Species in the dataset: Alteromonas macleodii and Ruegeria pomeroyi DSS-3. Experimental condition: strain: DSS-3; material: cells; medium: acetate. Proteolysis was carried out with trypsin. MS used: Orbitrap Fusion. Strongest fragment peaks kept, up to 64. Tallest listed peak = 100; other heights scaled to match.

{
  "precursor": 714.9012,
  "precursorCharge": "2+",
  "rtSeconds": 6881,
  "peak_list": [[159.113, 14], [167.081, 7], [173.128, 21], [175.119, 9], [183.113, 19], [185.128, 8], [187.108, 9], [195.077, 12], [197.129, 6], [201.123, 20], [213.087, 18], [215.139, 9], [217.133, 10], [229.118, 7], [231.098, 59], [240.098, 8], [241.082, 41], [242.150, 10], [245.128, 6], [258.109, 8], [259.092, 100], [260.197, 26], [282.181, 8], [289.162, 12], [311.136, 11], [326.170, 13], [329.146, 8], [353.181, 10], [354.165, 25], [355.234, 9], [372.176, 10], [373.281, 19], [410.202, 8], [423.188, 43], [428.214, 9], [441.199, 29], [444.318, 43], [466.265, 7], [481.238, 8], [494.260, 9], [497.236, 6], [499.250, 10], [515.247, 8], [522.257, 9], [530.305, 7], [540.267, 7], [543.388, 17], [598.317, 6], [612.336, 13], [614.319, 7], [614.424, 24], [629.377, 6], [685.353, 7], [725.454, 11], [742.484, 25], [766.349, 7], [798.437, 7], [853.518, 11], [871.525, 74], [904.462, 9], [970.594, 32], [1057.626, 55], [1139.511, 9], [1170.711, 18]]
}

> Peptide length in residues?
A total of 13 residues.

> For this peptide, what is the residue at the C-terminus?
K (lysine).

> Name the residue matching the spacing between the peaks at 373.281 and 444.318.
Observed difference: 71.037. Matching residue: alanine (A). Residue mass: 71.037.

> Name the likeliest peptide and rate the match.
  EELSVEQAVALIK, near certain

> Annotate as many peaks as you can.
159.113 [internal SV-CO], 173.128 [internal LS-CO], 183.113 [internal LS-H2O], 185.128 [internal AL], 187.108 [internal SV], 201.123 [internal LS], 229.118 [internal VE], 231.098 [a2], 241.082 [b2-H2O], 242.150 [internal AVA], 259.092 [b2], 260.197 [y2], 311.136 [internal EQA-H2O], 329.146 [internal EQA], 354.165 [b3-H2O], 355.234 [internal AVAL], 372.176 [b3], 373.281 [y3], 428.214 [internal VEQA], 441.199 [b4-H2O], 444.318 [y4], 540.267 [b5-H2O], 543.388 [y5], 614.424 [y6], 725.454 [y7-NH3], 742.484 [y7], 853.518 [y8-H2O], 871.525 [y8], 970.594 [y9], 1057.626 [y10], 1170.711 [y11]
Another precursor seems to contribute: AGETLVVAAATGPVGSMVGQVAR (3+), giving 175.119 [y1], 258.109 [b3], 530.305 [y5], 629.377 [y6], 904.462 [y9]